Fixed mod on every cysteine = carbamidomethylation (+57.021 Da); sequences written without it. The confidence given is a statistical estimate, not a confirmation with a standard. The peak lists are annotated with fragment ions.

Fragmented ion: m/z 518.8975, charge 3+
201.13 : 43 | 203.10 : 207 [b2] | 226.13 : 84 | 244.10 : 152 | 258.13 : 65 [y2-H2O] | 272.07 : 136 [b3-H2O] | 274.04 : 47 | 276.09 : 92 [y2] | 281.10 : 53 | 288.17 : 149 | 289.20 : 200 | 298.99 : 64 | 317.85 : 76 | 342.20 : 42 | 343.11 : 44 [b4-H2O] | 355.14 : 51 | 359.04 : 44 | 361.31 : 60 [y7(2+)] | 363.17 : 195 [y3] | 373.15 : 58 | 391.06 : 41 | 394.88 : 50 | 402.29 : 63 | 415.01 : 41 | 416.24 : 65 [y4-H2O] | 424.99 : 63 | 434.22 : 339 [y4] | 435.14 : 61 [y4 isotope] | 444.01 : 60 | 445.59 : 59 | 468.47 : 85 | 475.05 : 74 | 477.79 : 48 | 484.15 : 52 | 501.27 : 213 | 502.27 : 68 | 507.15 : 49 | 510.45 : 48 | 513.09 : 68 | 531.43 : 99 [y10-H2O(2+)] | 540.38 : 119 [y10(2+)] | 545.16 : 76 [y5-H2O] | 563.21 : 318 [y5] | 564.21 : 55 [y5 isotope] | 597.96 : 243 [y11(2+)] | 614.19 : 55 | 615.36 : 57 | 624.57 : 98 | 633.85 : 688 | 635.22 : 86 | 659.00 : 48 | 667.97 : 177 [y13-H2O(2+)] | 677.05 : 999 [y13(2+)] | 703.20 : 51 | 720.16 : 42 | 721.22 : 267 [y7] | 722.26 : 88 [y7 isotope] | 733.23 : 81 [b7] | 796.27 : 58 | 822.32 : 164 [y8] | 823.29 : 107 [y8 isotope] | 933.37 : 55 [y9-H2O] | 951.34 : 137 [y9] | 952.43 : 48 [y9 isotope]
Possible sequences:
1. DSSADKETSAEASEK, 0.99
Formula: C60H99N17O31 | Backbone bonds with an ion: 10 of 14 | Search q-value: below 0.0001 | Source protein: Stage III sporulation protein AH (spoIIIAH, P49785) | Species: Bacillus subtilis | Measured neutral mass: 1553.671 Da

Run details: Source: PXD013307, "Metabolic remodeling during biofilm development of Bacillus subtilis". The specimen is from Bacillus subtilis subsp. subtilis NCIB 3610 = ATCC 6051 = DSM 10. Sample conditions: strain: NCIB 3610; material: pellicle biofilm cells; time: 32 h. enzyme=trypsin. The spectra were recorded with HCD fragmentation. Fragments were measured at unit resolution, so match them within 0.5 m/z.